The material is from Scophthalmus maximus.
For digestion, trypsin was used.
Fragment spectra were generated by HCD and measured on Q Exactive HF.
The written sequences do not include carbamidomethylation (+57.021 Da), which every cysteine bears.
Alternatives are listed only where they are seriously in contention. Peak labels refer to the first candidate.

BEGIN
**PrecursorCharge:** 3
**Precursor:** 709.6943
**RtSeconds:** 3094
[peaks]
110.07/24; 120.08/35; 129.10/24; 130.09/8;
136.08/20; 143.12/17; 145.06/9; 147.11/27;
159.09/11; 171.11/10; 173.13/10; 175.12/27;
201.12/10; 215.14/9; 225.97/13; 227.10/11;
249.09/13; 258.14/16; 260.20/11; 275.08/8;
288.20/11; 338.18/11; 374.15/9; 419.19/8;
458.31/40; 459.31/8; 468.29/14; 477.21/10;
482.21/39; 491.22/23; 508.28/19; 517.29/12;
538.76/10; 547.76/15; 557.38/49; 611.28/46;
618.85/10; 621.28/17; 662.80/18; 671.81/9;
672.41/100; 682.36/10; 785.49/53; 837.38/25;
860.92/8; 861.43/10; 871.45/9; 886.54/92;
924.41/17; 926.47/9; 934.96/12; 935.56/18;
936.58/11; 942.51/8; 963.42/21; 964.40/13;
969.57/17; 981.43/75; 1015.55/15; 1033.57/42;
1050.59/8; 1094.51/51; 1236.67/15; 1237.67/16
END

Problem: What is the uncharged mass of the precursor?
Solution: From (m/z − 1.00728) × 3 we get 2126.061 Da.

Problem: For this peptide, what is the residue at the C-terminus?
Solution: Arginine (R)

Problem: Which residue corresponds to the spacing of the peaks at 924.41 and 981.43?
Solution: Gap 57.02: glycine (G), residue mass 57.02.

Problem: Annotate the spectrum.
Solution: y1+ = 175.12, y2+ = 288.20, y4+ = 458.31, y5+ = 557.38, y6+ = 672.41, y7+ = 785.49, y8+ = 886.54, y9+ = 1033.57, y9++ = 517.29, b2+ = 201.12, b3+ = 338.18, b6+ = 611.28, b8+ = 837.38, b8++ = 419.19, b9+ = 924.41, b10+ = 981.43, b10++ = 491.22, b11+ = 1094.51, b11++ = 547.76, b12++ = 621.28, b13++ = 671.81, y9-H2O+ = 1015.55, y9-H2O++ = 508.28, b10-H2O+ = 963.42, b10-H2O++ = 482.21, b11-H2O++ = 538.76, b13-H2O++ = 662.80, a2+ = 173.13, internal GL-CO = 143.12, internal SG = 145.06, internal GL = 171.11, internal TL = 215.14, internal PE = 227.10, internal M(ox)T = 249.09, internal SGL = 258.14, immonium H = 110.07

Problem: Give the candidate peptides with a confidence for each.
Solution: VTHGESPESGLM(ox)TLDVGLLR [secure]

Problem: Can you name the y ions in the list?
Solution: y1, y2, y4, y5, y6, y7, y8 and y9.